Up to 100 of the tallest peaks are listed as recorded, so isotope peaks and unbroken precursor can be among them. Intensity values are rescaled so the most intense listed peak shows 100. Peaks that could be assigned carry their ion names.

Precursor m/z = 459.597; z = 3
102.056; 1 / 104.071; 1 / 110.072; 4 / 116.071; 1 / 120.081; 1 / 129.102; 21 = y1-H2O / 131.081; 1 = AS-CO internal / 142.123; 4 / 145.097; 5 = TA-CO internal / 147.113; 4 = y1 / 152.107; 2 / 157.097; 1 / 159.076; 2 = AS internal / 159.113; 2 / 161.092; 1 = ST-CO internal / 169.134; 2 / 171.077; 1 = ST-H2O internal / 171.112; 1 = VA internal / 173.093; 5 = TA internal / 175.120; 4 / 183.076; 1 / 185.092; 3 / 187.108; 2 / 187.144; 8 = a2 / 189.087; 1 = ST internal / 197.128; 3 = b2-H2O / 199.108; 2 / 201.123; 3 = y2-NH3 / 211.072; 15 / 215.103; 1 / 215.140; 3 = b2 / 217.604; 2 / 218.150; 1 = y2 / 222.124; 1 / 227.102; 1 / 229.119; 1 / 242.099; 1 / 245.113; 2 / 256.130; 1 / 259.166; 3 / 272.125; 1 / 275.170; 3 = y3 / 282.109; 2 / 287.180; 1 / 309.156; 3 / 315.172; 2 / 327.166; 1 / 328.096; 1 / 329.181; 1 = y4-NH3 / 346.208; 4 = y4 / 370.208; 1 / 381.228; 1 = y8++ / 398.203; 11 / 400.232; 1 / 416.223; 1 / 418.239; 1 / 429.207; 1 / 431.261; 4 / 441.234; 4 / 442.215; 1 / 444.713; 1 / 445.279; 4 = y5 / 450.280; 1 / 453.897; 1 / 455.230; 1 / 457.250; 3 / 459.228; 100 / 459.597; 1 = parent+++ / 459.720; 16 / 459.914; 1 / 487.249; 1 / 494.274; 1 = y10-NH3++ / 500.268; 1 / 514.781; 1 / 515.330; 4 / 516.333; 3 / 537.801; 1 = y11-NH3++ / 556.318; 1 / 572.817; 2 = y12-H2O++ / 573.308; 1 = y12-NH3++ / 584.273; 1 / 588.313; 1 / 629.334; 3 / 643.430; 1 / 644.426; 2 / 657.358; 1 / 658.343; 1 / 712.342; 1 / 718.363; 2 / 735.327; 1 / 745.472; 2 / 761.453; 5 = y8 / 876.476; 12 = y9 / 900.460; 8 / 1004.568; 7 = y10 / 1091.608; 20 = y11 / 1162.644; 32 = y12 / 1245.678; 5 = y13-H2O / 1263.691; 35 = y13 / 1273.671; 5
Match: LTASKDSTKVAGAK
Conf.: high, 99%
Modifications: none; Monoisotopic mass: 1375.7671 Da; Explained intensity: 43%; Protein match: FLYWCH family member 2 (FLYWCH2, Q96CP2); Protein positions: 45-58; Taxon: Homo sapiens; Neutral mass: 1375.769 Da; Residues whose order the peaks leave open: S7-K9

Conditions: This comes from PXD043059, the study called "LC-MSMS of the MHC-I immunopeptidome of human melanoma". Organism: Homo sapiens. Recorded for this sample: extract: MHC class I immunoprecipitated peptides. Protease treatment was omitted before the peptides were measured. Recorded on orbitrap.